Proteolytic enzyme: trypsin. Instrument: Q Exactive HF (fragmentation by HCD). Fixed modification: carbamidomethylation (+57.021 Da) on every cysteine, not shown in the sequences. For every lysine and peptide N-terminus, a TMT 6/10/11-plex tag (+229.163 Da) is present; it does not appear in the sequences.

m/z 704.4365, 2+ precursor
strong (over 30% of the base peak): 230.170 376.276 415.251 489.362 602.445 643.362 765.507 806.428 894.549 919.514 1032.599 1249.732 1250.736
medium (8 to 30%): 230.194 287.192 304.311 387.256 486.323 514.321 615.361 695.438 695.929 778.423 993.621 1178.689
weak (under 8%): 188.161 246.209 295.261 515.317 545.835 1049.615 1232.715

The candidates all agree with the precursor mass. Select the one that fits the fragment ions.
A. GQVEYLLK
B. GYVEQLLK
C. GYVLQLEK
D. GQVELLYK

GQVEYLLK, listed as A. Matched b and y ions: 13 for A, 7 for B, 3 for C and 9 for D.

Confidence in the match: very high, 99%
Ion assignments:
230.17 intact tag
376.28 y1
643.36 b4
415.25 b2
919.51 b6
806.43 b5
489.36 y2
765.51 y4
1032.60 b7
894.55 y5
602.45 y3
993.62 y6
514.32 b3
486.32 a3
287.19 b1
695.93 parent-NH3²⁺
387.26 a2
695.44 parent-H2O²⁺